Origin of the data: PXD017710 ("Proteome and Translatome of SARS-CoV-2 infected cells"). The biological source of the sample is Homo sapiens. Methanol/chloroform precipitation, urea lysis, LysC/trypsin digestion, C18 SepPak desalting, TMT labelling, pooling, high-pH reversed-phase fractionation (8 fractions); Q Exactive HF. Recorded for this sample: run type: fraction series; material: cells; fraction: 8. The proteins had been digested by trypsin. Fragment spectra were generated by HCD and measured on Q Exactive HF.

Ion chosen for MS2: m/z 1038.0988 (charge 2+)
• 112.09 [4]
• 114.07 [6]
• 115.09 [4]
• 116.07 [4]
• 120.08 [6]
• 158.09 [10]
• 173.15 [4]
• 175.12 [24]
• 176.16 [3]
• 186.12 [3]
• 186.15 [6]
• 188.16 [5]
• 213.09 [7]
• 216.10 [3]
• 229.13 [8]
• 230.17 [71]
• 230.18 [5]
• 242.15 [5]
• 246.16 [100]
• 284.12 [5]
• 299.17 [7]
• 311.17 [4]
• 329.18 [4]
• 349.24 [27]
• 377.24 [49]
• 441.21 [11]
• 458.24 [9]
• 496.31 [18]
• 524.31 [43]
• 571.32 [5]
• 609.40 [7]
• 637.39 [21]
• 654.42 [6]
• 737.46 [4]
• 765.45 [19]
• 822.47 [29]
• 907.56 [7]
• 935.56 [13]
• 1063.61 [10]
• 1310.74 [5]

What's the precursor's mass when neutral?
Neutral mass: 2074.183 Da; formula: (m/z − 1.00728) × 2.

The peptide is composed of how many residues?
It has 16 residues.

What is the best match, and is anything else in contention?
[+229.1629]-FFLQGIQLNTILPDAR 0.99

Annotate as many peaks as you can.
112.09 [immonium R-NH3] | 120.08 [immonium F] | 158.09 [y(1)-NH3] | 175.12 [y(1)] | 213.09 [int PD] | 216.10 [int NT] | 229.13 [y(2)-NH3] | 230.17 [tag ion] | 242.15 [int LQ] | 246.16 [y(2)] | 284.12 [int PDA] | 299.17 [int LQG] | 311.17 [int LNT-H2O] | 329.18 [int LNT] | 349.24 [a(1)] | 377.24 [b(1)] | 441.21 [y(4)-NH3] | 458.24 [y(4)] | 496.31 [a(2)] | 524.31 [b(2)] | 571.32 [y(5)] | 609.40 [a(3)] | 637.39 [b(3)] | 737.46 [a(4)] | 765.45 [b(4)] | 822.47 [b(5)] | 907.56 [a(6)] | 935.56 [b(6)] | 1063.61 [b(7)] | 1310.74 [y(12)]

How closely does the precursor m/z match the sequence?
Theory gives m/z 1038.0962; the error is then +2.5 ppm.

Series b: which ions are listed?
b1, b2, b3, b4, b5, b6 and b7.

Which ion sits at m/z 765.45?
The ion observed at m/z 765.45 is b(4). It represents the first 4 residues (FFLQ), charge 1+.

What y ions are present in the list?
y1, y2, y4, y5 and y12.